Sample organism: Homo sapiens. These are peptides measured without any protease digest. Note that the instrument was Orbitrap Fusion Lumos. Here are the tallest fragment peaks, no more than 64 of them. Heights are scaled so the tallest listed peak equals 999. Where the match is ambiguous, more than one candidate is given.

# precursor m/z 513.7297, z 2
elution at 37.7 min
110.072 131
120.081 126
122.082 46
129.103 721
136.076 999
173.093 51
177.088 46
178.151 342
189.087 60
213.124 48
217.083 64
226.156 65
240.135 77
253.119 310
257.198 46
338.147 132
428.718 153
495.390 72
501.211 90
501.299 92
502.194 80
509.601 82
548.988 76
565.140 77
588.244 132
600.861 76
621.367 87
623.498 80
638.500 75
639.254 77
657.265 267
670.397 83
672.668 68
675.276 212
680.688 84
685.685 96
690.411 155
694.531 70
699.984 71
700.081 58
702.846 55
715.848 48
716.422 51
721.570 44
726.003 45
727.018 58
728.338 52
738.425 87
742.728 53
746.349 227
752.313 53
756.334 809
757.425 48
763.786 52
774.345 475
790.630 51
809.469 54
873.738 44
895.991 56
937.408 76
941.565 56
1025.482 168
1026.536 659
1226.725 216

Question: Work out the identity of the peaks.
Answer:
* 136.076 = Imm-Y
* 756.334 = b7-H2O
* 774.345 = b7
* 253.119 = y2
* 657.265 = b6-H2O
* 746.349 = a7
* 675.276 = b6
* 338.147 = b3
* 588.244 = b5
* 110.072 = Imm-H
* 501.211 = b4
* 937.408 = b8
* 173.093 = a2

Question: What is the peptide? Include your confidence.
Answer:
- AEHYSSVYA [99%]

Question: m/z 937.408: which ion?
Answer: You are looking at b8 at m/z 937.408, which corresponds to the first 8 residues (AEHYSSVY), charge 1+.

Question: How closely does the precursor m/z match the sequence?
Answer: The computed m/z is 513.7300; the error is therefore -0.6 ppm.